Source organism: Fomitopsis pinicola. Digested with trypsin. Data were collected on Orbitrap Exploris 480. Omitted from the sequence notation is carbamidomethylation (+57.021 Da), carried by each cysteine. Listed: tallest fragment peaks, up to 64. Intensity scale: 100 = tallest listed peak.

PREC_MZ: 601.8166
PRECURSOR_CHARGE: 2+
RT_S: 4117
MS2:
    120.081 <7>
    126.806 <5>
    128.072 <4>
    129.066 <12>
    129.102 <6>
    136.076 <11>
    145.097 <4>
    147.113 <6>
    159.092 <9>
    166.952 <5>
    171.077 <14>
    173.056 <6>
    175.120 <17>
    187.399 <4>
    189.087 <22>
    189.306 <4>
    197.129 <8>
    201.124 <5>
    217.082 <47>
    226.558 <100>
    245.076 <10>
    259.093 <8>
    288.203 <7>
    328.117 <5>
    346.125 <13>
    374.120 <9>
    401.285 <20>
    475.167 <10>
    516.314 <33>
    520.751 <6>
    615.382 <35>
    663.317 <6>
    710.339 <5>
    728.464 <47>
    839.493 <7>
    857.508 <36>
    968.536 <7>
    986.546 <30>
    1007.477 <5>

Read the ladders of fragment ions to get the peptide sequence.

From precursor m/z 601.8166 and charge 2+, the neutral mass comes to 1201.619 Da.

y series, read from the C-terminus, beginning at water plus a proton (19.018):
y1 175.120: +156.102 = R
y2 288.203: +113.083 = L/I
y3 401.285: +113.082 = L/I
y4 516.314: +115.029 = D
y5 615.382: +99.068 = V
y6 728.464: +113.082 = L/I
y7 857.508: +129.044 = E
y8 986.546: +129.038 = E
Last y ion to whole peptide (MH+): 216.08 = a gap that may be D + T, or E + S (this step gives no order)

b ladder (N-terminus first), start = proton (1.007):
b2 217.082: +216.075 = a gap that may be D + T, or E + S (this step gives no order)
b3 346.125: +129.043 = E
b4 475.167: +129.042 = E

From these steps alone: <gap 216.075>EELVDLLR. L stands for leucine or isoleucine, which have the same mass.

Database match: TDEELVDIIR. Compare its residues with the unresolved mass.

- TD: calculated 216.075, observed 216.075
Its calculated mass is 1201.619 Da, and the precursor gives 1201.619.

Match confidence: secure, 99%
Peak labels:
y1 175.120
a2 189.087
b2 217.082
internal-DE 245.076
internal-EE 259.093
y2 288.203
b3-H2O 328.117
b3 346.125
internal-DEE 374.120
y3 401.285
b4 475.167
y4 516.314
y5 615.382
y6 728.464
y7-H2O 839.493
y7 857.508
y8-H2O 968.536
y8 986.546